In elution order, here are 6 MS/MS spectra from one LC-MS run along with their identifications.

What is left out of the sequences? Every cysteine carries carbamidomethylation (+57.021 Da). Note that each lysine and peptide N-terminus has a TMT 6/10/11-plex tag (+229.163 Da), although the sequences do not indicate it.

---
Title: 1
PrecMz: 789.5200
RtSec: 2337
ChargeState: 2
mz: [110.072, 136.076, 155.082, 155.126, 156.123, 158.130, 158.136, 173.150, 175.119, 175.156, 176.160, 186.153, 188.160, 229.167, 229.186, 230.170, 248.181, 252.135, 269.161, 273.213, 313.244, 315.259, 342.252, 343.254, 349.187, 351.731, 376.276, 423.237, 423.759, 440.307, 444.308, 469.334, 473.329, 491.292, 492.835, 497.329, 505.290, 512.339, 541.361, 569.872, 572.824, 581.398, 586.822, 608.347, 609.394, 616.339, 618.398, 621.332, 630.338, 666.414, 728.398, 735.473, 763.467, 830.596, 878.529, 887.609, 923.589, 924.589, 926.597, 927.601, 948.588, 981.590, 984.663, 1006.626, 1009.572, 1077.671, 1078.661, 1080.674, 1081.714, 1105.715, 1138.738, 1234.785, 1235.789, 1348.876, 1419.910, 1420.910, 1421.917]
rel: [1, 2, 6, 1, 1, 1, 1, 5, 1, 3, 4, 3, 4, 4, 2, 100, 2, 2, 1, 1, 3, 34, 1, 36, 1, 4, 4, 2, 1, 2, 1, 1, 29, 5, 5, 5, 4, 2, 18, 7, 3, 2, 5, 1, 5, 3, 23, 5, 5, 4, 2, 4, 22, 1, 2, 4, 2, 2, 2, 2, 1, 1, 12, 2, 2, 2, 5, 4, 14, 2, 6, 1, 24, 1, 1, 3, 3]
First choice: LPGPPGKPK
Confidence: 0.90
Modified residues: only the fixed ones
Theoretical neutral mass: 1577.0273 Da
Explained intensity: 74%
Source protein: Titin (Ttn, A2ASS6)
Protein positions: 17387-17395
Neutral mass: 1577.025 Da
Residues whose order the peaks leave open: G6-K7
Peak labels:
ion	m/z
y1	376.276
y2	473.329
y4	887.609
y4(2+)	444.308
y5	984.663
y5(2+)	492.835
y6	1081.714
y6(2+)	541.361
y7	1138.738
y7(2+)	569.872
y8	1235.789
y8(2+)	618.398
b1	343.254
b2	440.307
b3	497.329
b7	1105.715
a1	315.259
a3	469.334
int. PG	155.082
int. PGP	252.135
int. PGPP	349.187
int. PGK	512.339
int. PPGK	609.394
int. PGPPGK	763.467
tag ion	230.170

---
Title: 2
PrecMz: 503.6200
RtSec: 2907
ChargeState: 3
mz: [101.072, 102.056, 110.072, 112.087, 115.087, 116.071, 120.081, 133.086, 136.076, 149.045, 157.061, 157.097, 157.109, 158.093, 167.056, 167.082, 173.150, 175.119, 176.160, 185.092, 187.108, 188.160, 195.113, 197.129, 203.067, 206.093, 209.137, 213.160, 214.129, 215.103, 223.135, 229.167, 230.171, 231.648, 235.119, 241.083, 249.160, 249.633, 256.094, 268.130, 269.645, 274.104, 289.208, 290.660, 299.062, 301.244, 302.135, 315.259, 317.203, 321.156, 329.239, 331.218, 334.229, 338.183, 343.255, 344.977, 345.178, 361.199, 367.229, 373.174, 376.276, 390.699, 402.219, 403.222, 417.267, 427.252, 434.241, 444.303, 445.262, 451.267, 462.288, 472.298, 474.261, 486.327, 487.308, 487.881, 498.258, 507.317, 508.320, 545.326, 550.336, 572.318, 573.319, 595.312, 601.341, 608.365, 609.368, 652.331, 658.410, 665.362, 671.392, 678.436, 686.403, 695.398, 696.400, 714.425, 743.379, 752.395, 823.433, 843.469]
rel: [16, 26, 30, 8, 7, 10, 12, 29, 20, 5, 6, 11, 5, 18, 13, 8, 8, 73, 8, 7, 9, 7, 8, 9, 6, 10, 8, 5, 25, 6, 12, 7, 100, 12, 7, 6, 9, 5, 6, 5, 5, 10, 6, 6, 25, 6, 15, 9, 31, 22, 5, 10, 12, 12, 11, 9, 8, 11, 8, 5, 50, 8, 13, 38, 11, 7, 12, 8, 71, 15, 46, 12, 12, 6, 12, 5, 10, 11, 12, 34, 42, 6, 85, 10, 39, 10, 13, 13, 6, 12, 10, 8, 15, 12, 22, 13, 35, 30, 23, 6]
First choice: SQQLASDVLYR
Confidence: 0.90
Modified residues: only the fixed ones
Theoretical neutral mass: 1507.8197 Da
Explained intensity: 44%
Source protein: Nebulin-related-anchoring protein (Nrap, Q80XB4)
Protein positions: 1612-1622
Neutral mass: 1507.838 Da
Residues whose order the peaks leave open: none
Peak labels:
ion	m/z
y1	175.119
y2	338.183
y3	451.267
y4	550.336
y5	665.362
y6	752.395
y7	823.433
b1	317.203
b2	445.262
b3	573.319
b4	686.403
y1-H2O	157.109
y1-NH3	158.093
y2-NH3	321.156
y3-NH3	434.241
b2-H2O	427.252
a1	289.208
a2	417.267
a3	545.326
a4	658.410
int. ASD-H2O	256.094
int. ASD	274.104
int. SDV	302.135
int. ASDV	373.174
Q immonium	101.072
R-NH3 immonium	112.087
Y immonium	136.076
tag ion	230.171

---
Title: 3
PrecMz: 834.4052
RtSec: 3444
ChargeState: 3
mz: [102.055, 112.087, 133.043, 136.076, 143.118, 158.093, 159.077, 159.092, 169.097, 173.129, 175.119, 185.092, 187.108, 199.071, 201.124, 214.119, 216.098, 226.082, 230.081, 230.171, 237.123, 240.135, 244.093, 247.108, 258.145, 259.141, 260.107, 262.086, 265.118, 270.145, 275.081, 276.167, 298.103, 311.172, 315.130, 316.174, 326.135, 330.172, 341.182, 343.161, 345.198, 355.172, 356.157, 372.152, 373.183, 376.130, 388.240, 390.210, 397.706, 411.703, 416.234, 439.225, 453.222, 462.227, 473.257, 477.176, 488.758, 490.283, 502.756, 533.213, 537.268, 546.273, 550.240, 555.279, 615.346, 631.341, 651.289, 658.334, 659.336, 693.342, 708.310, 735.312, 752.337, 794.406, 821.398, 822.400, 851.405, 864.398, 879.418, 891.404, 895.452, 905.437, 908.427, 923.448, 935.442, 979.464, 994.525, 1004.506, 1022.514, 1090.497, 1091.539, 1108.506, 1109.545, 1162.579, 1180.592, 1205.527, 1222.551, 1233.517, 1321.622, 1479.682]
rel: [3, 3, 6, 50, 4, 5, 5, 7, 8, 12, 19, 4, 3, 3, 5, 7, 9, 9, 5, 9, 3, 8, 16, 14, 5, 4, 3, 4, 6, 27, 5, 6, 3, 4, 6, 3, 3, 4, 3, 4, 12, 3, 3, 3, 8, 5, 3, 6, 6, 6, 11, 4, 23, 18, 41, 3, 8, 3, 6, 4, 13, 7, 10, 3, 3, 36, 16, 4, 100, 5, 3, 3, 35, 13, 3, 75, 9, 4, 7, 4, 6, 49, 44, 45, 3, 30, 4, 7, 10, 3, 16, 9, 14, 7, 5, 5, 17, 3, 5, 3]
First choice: DAGWYTVSAVNEAGVTTCNTR
Confidence: 0.99
Modified residues: only the fixed ones
Theoretical neutral mass: 2500.1855 Da
Explained intensity: 82%
Source protein: Myotilin (Myot, Q9JIF9)
Protein positions: 415-435
Neutral mass: 2500.194 Da
Residues whose order the peaks leave open: none
Peak labels:
ion	m/z
y1	175.119
y2	276.167
y3	390.210
y4	550.240
y5	651.289
y6	752.337
y7	851.405
y8	908.427
y9	979.464
y10	1108.506
y11	1222.551
y12	1321.622
y14	1479.682
b1	345.198
b2	416.234
b3	473.257
b4	659.336
b5	822.400
b6	923.448
b7	1022.514
b8	1109.545
b9	1180.592
y1-NH3	158.093
y2-NH3	259.141
y3-NH3	373.183
y4-NH3	533.213
y6-NH3	735.312
y8-NH3	891.404
y10-H2O	1090.497
y11-NH3	1205.527
b6-H2O	905.437
b7-H2O	1004.506
b8-H2O	1091.539
b9-H2O	1162.579
a2	388.240
a4	631.341
a5	794.406
a6	895.452
a7	994.525
int. SA	159.077
int. VS-H2O	169.097
int. TV-CO	173.129
int. VS	187.108
int. TV	201.124
int. VN	214.119
int. NT	216.098
int. NE-H2O	226.082
int. YT-CO	237.123
int. VSA-H2O	240.135
int. NE	244.093
int. YT-H2O	247.108
int. VSA	258.145
int. TC	262.086
int. YT	265.118
int. CN	275.081
int. NEA	315.130
int. VNE	343.161
int. NEAG	372.152
int. TCN	376.130
int. TTCN	477.176
E immonium	102.055
R-NH3 immonium	112.087
C(cam) immonium	133.043
Y immonium	136.076
W immonium	159.092
tag ion	230.171

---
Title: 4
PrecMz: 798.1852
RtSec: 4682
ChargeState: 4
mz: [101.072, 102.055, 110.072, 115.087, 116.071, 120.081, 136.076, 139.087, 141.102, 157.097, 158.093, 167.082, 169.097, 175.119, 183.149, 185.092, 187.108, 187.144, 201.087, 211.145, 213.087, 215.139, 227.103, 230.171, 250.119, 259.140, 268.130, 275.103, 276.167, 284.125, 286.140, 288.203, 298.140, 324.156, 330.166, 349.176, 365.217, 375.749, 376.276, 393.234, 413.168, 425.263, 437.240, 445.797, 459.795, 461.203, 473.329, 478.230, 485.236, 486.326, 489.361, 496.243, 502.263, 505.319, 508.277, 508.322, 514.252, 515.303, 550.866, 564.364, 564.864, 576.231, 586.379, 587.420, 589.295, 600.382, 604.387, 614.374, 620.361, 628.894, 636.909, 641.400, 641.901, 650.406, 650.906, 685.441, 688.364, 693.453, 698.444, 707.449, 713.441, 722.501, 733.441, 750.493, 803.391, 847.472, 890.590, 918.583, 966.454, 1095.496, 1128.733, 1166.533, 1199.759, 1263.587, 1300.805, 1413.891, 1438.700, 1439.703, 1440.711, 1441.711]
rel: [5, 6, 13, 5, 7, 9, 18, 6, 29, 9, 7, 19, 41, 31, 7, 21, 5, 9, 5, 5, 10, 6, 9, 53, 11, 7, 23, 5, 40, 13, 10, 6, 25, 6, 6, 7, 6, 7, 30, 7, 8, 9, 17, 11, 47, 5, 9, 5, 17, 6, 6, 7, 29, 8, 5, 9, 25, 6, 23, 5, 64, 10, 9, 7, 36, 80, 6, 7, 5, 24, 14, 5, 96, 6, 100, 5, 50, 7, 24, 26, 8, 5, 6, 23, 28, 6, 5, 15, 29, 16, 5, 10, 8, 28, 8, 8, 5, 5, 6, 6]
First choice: YKPAPLATLPSTLDPAEYDVSPETR
Confidence: 0.99
Modified residues: only the fixed ones
Theoretical neutral mass: 3188.7011 Da
Explained intensity: 77%
Source protein: NADH dehydrogenase [ubiquinone] 1 beta subcomplex subunit 4 (Ndufb4, Q9CQC7)
Protein positions: 6-30
Neutral mass: 3188.712 Da
Residues whose order the peaks leave open: P3-A4, P10-D14, P22-E23
Peak labels:
ion	m/z
y1	175.119
y2	276.167
y4	502.263
y5	589.295
y6	688.364
y7	803.391
y8	966.454
y9	1095.496
y10	1166.533
y11	1263.587
b1	393.234
b2	750.493
b2(2+)	375.749
b4	918.583
b4(2+)	459.795
b5(2+)	508.322
b6(2+)	564.864
b7	1199.759
b7(2+)	600.382
b8	1300.805
b8(2+)	650.906
b9	1413.891
b9(2+)	707.449
y1-NH3	158.093
y2-NH3	259.140
y4-NH3	485.236
b8-H2O(2+)	641.901
b9-H2O(2+)	698.444
a2	722.501
a4	890.590
int. PA-CO	141.102
int. PS-CO	157.097
int. PS-H2O	167.082
int. PA	169.097
int. PL-CO	183.149
int. PS	185.092
int. VS	187.108
int. TL-CO	187.144
int. AE	201.087
int. PL	211.145
int. DP	213.087
int. TL	215.139
int. PE	227.103
int. PST-H2O	268.130
int. DPA	284.125
int. PST	286.140
int. PAE	298.140
int. TLD	330.166
int. DPAE	413.168
int. PAEY	461.203
int. PSTLD	514.252
int. PAEYD	576.231
E immonium	102.055
Y immonium	136.076
tag ion	230.171

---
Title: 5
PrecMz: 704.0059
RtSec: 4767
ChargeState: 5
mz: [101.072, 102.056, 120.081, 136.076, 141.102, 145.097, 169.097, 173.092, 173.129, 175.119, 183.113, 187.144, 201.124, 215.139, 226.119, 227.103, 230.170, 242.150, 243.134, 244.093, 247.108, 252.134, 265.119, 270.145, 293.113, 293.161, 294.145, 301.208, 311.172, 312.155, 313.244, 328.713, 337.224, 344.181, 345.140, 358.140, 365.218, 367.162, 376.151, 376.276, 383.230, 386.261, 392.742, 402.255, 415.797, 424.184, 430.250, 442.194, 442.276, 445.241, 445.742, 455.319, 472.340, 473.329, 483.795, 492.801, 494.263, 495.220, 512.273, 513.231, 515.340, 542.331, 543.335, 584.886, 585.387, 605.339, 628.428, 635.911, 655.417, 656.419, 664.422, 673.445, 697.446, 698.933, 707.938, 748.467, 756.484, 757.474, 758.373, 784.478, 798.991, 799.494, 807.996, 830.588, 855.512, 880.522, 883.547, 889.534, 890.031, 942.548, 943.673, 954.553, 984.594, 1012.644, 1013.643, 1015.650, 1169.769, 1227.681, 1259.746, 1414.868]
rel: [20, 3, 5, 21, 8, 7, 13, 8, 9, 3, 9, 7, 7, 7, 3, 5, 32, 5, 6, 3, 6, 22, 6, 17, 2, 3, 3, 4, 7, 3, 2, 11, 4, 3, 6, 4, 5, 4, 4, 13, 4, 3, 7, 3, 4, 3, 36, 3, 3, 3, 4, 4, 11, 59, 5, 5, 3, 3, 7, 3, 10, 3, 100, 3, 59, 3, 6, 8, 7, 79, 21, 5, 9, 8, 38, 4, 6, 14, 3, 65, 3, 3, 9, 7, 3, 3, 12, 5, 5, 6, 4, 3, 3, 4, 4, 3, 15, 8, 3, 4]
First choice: AELIQVTAGDPATLEYTVSGTPELKPK
Confidence: 0.99
Modified residues: only the fixed ones
Theoretical neutral mass: 3514.9743 Da
Explained intensity: 86%
Source protein: Titin (Ttn, A2ASS6)
Protein positions: 4911-4937
Neutral mass: 3514.993 Da
Residues whose order the peaks leave open: A8-D10, P11-E15, P22-E23
Peak labels:
ion	m/z
y1	376.276
y2	473.329
y3	830.588
y3(2+)	415.797
y4	943.673
y4(2+)	472.340
y6	1169.769
y6(2+)	585.387
y7(2+)	635.911
y8(2+)	664.422
y9	1414.868
y9(2+)	707.938
y10(2+)	757.474
y11(2+)	807.996
y12(2+)	889.534
b1	301.208
b2	430.250
b3	543.335
b4	656.419
b5	784.478
b6	883.547
b7	984.594
b10	1227.681
y2-H2O	455.319
y8-H2O(2+)	655.417
y9-H2O(2+)	698.933
y10-H2O(2+)	748.467
y11-H2O(2+)	798.991
y12-H2O(2+)	880.522
a2	402.255
a3	515.340
a4	628.428
a5	756.484
int. PA-CO	141.102
int. TA-CO	145.097
int. PA	169.097
int. TA	173.092
int. VT-CO	173.129
int. VT-H2O	183.113
int. TL-CO	187.144
int. VT	201.124
int. TL	215.139
int. PE	227.103
int. IQ	242.150
int. EL	243.134
int. AGD	244.093
int. YT-H2O	247.108
int. PAT-H2O	252.134
int. YT	265.119
int. PAT	270.145
int. EY	293.113
int. TLE	344.181
int. TAGD	345.140
int. PATL	383.230
int. PATLE	512.273
int. PELK	697.446
Q immonium	101.072
E immonium	102.056
Y immonium	136.076
tag ion	230.170
y11-H2O(2+) iso1	799.494
y12(2+) iso1	890.031

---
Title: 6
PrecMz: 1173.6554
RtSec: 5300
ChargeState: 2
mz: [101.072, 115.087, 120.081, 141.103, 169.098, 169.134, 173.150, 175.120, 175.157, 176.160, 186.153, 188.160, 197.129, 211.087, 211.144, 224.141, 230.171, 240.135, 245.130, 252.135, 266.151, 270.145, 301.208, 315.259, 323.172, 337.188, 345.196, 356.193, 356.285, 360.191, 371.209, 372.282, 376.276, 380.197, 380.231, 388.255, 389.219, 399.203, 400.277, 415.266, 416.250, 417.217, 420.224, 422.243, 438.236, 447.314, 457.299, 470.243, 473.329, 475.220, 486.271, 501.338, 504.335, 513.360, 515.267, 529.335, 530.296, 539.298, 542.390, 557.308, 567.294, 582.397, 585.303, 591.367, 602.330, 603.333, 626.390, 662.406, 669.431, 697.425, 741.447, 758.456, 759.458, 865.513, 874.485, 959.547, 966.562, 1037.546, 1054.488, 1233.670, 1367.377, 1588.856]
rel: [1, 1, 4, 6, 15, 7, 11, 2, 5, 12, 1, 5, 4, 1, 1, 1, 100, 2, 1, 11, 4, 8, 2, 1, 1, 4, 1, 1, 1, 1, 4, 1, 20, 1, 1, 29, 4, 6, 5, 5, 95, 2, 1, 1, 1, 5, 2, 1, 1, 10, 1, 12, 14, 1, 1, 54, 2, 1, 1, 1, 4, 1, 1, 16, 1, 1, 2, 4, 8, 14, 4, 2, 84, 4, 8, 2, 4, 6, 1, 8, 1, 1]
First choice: WLPAPATFPVYDPASGAK
Confidence: 0.99
Modified residues: only the fixed ones
Theoretical neutral mass: 2345.2825 Da
Explained intensity: 84%
Source protein: Succinate-semialdehyde dehydrogenase, mitochondrial (Aldh5a1, Q8BWF0)
Protein positions: 57-74
Neutral mass: 2345.296 Da
Residues whose order the peaks leave open: P5-A6, P9-V10
Peak labels:
ion	m/z
y1	376.276
y2	447.314
y3	504.335
y4	591.367
y5	662.406
y6	759.458
y7	874.485
y8	1037.546
y10	1233.670
b1	416.250
b2	529.335
b3	626.390
b4	697.425
b6	865.513
b7	966.562
y6-H2O	741.447
a1	388.255
a2	501.338
a4	669.431
int. PA-CO	141.103
int. PA	169.098
int. PV-CO	169.134
int. PV	197.129
int. LP	211.144
int. APA	240.135
int. FP	245.130
int. PAT-H2O	252.135
int. PAP	266.151
int. PAT	270.145
int. PAPA	337.188
int. PVY	360.191
int. PATF	417.217
int. PAPAT	438.236
int. PVYD	475.220
int. PAPATF	585.303
F immonium	120.081
tag ion	230.171

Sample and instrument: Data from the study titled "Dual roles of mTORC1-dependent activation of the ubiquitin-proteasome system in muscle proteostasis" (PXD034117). The sample originates from Mus musculus. Gastrocnemius or tibialis anterior lysed in SDC, trypsin digested, TMT 10-plex labeled, high-pH fractionated into 12 fractions; nanoLC (EASY-nLC 1000, C18, 90 min gradient) on Q Exactive HF, HCD. The sample: material: skeletal muscle. The proteins had been digested by trypsin. For these measurements the instrument was Q Exactive HF.